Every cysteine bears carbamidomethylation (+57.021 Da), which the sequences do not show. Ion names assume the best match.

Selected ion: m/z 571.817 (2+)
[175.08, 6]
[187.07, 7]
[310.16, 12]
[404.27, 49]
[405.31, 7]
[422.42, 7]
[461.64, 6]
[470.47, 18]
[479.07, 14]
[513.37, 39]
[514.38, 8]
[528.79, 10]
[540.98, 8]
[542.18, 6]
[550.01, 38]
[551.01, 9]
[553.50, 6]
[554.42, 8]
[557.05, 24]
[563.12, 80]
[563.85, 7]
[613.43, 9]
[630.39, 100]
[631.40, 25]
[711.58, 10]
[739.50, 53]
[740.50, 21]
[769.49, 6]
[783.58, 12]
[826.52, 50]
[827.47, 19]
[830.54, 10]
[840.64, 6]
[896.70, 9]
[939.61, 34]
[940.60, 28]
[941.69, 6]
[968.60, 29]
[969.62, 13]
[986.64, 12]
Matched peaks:
175.08 → y1 +R
404.27 → y3 +TQ
630.39 → y5 +PE
422.42 → y7++ +GR
479.07 → y8++ +I
187.07 → b2 +SV
513.37 → b5 +IGR
739.50 → b7 +PE
840.64 → b8 +T
968.60 → b9 +Q
613.43 → y5-NH3
769.49 → y6-NH3
563.12 → p-H2O++
405.31 → y3 iso1
514.38 → b5 iso1
631.40 → y5 iso1
740.50 → b7 iso1
969.62 → b9 iso1
Suggested sequence: SVIGRPETQR [99%]
Modifications: none; Elemental formula: C47H83N17O16; Calculated mass: 1141.6204 Da; Share of listed intensity explained: 58%; Cleavages seen: 6 of 9; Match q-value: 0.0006; Organism: Staphylococcus aureus; Observed mass: 1141.619 Da

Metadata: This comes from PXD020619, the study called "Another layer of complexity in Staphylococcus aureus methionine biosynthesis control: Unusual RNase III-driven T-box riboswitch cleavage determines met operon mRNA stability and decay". Source species: Staphylococcus aureus subsp. aureus str. Newman. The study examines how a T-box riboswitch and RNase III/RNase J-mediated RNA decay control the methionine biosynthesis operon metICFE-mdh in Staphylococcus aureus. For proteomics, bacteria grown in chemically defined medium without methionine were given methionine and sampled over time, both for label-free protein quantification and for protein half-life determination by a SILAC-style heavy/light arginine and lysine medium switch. Proteins were digested with trypsin. The fragments were produced by CID. Low-resolution MS/MS; allow 0.5 m/z on fragment masses.